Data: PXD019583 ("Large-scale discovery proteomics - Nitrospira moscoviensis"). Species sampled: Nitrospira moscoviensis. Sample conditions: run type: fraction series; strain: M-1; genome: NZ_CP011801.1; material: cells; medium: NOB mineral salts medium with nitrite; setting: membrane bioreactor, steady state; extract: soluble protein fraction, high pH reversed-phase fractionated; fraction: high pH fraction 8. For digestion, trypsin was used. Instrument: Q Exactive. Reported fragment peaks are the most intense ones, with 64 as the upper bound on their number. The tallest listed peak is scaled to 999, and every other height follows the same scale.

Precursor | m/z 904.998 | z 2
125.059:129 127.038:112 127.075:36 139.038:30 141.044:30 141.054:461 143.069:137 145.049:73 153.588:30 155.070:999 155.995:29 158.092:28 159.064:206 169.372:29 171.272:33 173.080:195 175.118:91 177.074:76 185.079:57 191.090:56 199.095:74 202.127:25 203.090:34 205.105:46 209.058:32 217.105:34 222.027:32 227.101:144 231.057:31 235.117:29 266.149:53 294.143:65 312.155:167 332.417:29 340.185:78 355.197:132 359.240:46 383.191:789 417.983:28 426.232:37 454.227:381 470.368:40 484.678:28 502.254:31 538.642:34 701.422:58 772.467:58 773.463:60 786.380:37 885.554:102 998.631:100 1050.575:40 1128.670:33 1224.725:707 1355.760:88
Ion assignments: y1+ +R at 175.118; y3+ +AL at 359.240; y6+ +QLT at 701.422; y7+ +A at 772.467; y8+ +L at 885.554; y9+ +I at 998.631; y11+ +PE at 1224.725; y12+ +M at 1355.760; b3+ +(pyro)-QSL at 312.155; b4+ +A at 383.191; b5+ +A at 454.227; y1-NH3+ at 158.092; b3-H2O+ at 294.143; a4+ at 355.197; a5+ at 426.232; internal PE at 227.101; internal PEI at 340.185
Shortlist:
1. (pyro)-QSLAAMPEILAQLTALR (confident, 99%)
PTMs: cyclisation to pyroglutamate on the N-terminus | Formula: C80H137N21O24S | Backbone bonds with an ion: 10 of 16 | From protein: DNA mismatch repair protein MutS (mutS, A0A0K2GIR2) | Order taken from the database: Q1-L3, P7-E8, Q12-T14, A15-L16